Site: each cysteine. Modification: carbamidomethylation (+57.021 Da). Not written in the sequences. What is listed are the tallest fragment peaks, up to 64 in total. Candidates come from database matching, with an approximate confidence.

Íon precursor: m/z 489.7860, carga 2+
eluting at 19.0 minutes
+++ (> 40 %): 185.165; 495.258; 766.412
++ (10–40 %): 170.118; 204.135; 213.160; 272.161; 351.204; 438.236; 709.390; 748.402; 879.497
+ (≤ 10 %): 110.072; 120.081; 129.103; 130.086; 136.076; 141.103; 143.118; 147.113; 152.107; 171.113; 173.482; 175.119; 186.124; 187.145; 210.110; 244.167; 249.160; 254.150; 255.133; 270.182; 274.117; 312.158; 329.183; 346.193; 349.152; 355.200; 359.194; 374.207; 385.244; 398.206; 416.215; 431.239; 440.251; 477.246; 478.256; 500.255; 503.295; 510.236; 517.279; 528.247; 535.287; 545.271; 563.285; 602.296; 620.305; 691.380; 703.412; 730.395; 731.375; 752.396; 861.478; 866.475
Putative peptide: VLGK(hib)GSFGK, good
Molecular formula: C45H75N11O13; Calculated mass: 977.5546 Da; Bond coverage: 8 of 8; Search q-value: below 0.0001; Precursor neutral mass: 977.557 Da
Explained peaks:
mz,ion
147.113,y1
204.135,y2
351.204,y3
438.236,y4
495.258,y5
709.390,y6
355.200,y6++
766.412,y7
879.497,y8
440.251,y8++
213.160,b2
270.182,b3
129.103,y1-H2O
130.086,y1-NH3
186.124,y2-H2O
477.246,y5-H2O
691.380,y6-H2O
346.193,y6-H2O++
748.402,y7-H2O
861.478,y8-H2O
185.165,a2
143.118,int. LG-CO
171.113,int. LG
244.167,int. GK(hib)-CO
272.161,int. GK(hib)
329.183,int. GK(hib)G
349.152,int. GSFG
359.194,int. K(hib)GS
385.244,int. LGK(hib)
416.215,int. GK(hib)GS
120.081,imm(F)

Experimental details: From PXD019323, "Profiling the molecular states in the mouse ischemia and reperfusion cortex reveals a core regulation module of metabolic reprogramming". Species of origin: Mus musculus. Peptides were generated by digestion with trypsin. The instrument was Q Exactive Plus, and the fragmentation method was HCD.